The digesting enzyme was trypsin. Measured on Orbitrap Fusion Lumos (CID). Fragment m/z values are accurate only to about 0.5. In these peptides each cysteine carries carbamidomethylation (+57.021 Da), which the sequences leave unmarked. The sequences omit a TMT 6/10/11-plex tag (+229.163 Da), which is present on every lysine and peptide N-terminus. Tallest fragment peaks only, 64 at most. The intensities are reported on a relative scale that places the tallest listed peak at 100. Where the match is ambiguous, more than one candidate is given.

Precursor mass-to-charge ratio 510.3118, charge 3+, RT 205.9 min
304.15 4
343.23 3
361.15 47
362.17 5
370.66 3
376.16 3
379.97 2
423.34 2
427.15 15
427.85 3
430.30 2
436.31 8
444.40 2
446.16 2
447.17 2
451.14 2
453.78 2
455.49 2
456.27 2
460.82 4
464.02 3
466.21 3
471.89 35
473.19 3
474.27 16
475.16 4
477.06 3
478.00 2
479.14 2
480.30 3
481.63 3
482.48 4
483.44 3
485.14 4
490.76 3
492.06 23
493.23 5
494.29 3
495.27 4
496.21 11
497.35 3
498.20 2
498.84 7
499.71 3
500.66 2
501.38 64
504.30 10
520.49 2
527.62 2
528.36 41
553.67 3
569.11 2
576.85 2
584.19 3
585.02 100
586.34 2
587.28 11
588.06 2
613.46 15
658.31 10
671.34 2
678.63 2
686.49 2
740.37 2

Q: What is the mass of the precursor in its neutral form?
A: Taking the proton mass 1.00728 off the m/z and then multiplying by 3 gives 1527.914 Da.

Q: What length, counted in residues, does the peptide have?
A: It has 13 residues.

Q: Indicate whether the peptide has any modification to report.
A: No, none.

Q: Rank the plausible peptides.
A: TVLGASLALLGER, 99%

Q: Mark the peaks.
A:
ion	m/z
y2	304.15
y3	361.15
y3 13C	362.17
b7-H2O++	427.15
b2	430.30
b7++	436.31
b8++	471.89
y4	474.27
y4 13C	475.16
p-H2O+++	504.30
b9++	528.36
b10++	585.02
y5	587.28
b11++	613.46
y6	658.31

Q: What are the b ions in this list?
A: b2, b7, b8, b9, b10 and b11.

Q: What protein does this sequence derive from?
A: Serum paraoxonase/lactonase 3 (Pon3, Q68FP2), residues 8 to 20.

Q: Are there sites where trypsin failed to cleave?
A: The peptide contains none.

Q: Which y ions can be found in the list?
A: y2, y3, y4, y5 and y6.